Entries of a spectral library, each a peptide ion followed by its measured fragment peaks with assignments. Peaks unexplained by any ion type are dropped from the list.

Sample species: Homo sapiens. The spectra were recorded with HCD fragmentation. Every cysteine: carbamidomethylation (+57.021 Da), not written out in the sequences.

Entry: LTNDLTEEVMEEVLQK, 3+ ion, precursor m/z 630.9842
1. 745.410 100 y6
2. 876.448 96 y7
3. 187.144 93 a2
4. 102.055 67 imm. E
5. 104.053 51 imm. M
6. 616.366 44 y5
7. 147.113 43 y1
8. 388.255 37 y3
9. 129.102 36 y1-H2O
10. 444.209 34 b4
11. 275.171 33 y2
12. 487.324 32 y4
13. 215.139 31 b2
14. 258.143 31 y2-NH3
15. 259.092 31 int(EE)
16. 130.086 26 y1-NH3
17. 916.425 26 b8
18. 241.081 21 int(EE-H2O)
19. 390.133 21 int(MEE)
20. 358.162 21 int(EEV)
21. 261.090 20 int(ME)
22. 257.160 19 y2-H2O
23. 489.200 18 int(EEVM)
24. 557.293 17 b5
25. 975.514 17 y8
26. 231.097 15 int(TE)
27. 898.407 15 b8-H2O
28. 1015.499 14 b9
29. 727.393 14 y6-H2O
30. 426.198 14 b4-H2O
31. 331.126 14 int(TND)
32. 787.383 14 b7
33. 101.071 14 imm. Q
34. 242.150 13 int(LQ)
35. 769.372 13 b7-H2O
36. 343.160 12 int(NDL)
Match confidence: 0.99